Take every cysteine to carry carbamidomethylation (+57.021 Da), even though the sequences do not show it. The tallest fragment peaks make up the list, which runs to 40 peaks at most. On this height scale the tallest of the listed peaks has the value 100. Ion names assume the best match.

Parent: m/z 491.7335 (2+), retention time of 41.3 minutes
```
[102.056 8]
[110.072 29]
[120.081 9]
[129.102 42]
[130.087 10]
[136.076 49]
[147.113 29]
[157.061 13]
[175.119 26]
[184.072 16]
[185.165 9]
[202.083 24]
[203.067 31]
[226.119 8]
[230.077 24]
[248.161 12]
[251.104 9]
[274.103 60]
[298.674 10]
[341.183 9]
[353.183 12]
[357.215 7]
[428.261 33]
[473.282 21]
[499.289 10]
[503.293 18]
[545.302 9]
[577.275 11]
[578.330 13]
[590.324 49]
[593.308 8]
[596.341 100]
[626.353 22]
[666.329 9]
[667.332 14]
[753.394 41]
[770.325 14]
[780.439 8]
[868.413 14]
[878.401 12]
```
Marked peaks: 175.119 (y1), 503.293 (y4), 590.324 (y5), 753.394 (y6), 868.413 (y7), 230.077 (b2), 202.083 (a2), 136.076 (imm(Y))
Peptide matches:
* NDYSTNLR, 0.99
PTMs: none | Precursor error: +0.9 ppm | Backbone bonds with an ion: 5 of 7 | Order taken from the database: T5-L7

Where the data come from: Proteolysis: trypsin. Fragmentation was done with HCD.